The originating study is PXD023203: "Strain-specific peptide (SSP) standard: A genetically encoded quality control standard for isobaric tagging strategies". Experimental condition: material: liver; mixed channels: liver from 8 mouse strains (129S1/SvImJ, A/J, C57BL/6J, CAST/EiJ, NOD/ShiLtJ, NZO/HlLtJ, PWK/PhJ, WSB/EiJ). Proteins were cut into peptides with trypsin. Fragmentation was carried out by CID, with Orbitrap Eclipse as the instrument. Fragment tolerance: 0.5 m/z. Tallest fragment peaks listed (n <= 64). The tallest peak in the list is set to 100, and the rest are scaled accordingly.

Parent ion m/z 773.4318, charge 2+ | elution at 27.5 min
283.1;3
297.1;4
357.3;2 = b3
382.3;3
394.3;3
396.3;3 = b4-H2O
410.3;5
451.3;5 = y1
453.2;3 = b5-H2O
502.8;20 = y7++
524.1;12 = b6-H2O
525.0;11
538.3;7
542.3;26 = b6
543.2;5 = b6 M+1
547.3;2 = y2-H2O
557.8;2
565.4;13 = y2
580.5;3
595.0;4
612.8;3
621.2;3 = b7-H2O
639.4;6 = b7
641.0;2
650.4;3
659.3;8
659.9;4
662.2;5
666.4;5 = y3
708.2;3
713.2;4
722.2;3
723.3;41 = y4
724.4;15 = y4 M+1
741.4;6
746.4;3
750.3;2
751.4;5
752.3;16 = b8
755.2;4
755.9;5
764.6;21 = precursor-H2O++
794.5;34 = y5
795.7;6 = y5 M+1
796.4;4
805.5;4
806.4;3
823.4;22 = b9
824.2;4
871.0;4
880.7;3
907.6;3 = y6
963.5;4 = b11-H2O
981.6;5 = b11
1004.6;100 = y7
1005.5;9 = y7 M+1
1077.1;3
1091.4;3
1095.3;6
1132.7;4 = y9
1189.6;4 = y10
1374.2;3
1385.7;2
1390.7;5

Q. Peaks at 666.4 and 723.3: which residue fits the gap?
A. Taking the difference yields 56.9, in agreement with glycine (G), residue mass 57.0.

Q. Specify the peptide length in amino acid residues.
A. Length: 13 residues.

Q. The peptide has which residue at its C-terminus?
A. Lysine (K)

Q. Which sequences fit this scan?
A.
1. LDQGGAPLAGTNK[TMTpro] - 99%

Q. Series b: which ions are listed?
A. b3, b6, b7, b8, b9 and b11.